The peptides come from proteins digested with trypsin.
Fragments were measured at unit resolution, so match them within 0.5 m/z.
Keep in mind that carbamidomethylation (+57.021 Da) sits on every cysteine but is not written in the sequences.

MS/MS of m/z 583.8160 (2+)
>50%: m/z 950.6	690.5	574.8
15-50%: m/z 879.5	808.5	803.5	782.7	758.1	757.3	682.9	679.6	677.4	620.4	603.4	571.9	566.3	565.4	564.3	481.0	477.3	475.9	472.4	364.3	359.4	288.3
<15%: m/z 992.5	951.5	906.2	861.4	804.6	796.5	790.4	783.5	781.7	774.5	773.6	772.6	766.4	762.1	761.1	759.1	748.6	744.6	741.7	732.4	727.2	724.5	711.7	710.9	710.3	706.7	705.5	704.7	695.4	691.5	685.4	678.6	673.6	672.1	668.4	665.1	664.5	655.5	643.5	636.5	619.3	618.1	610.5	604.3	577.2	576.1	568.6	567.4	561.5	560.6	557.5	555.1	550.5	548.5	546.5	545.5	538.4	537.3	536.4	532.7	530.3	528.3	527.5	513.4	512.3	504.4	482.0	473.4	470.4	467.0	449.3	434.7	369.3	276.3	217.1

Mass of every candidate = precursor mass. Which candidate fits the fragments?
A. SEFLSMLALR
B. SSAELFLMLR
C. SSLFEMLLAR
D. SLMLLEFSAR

SEFLSMLALR (A).

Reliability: firm, 99%
Assigned peaks: b2 (217.1), y2 (288.3), y3 (359.4), b3 (364.3), a4 (449.3), y4 (472.4), y4 isotope (473.4), y8++ (475.9), b4 (477.3), b5 (564.3), precursor-H2O++ (574.8), y5 (603.4), y5 isotope (604.3), b6-H2O (677.4), y6 (690.5), y6 isotope (691.5), b6 (695.4), b7-H2O (790.4), y7 (803.5), y7 isotope (804.6), b7 (808.5), b8-H2O (861.4), b8 (879.5), y8 (950.6), y8 isotope (951.5), b9 (992.5)